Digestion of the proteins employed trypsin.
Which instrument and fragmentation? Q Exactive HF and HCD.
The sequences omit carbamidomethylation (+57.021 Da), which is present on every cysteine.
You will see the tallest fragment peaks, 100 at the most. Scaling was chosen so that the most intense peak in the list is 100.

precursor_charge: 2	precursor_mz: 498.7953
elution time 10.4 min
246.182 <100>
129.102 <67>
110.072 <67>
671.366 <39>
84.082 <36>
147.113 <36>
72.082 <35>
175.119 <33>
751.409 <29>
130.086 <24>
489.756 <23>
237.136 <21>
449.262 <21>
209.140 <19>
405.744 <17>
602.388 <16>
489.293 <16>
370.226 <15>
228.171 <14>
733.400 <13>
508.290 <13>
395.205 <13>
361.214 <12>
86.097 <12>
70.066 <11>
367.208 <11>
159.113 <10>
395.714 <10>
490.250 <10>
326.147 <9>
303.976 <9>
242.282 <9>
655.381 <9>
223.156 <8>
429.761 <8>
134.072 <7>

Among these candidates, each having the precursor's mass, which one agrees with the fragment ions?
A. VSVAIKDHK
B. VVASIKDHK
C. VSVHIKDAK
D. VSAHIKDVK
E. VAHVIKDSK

Candidate D.

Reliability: 99%
Assignments:
246.18  y2
129.10  y1-18
110.07  imm. H
84.08  imm. K-17
147.11  y1
72.08  imm. V
751.41  b7
130.09  y1-17
449.26  y8(2+)
405.74  y7(2+)
602.39  y5
370.23  y6(2+)
228.17  y2-18
733.40  b7-18
508.29  b5
395.21  b4
361.21  y3
86.10  imm. L/I
367.21  b7-18(2+)
159.11  a2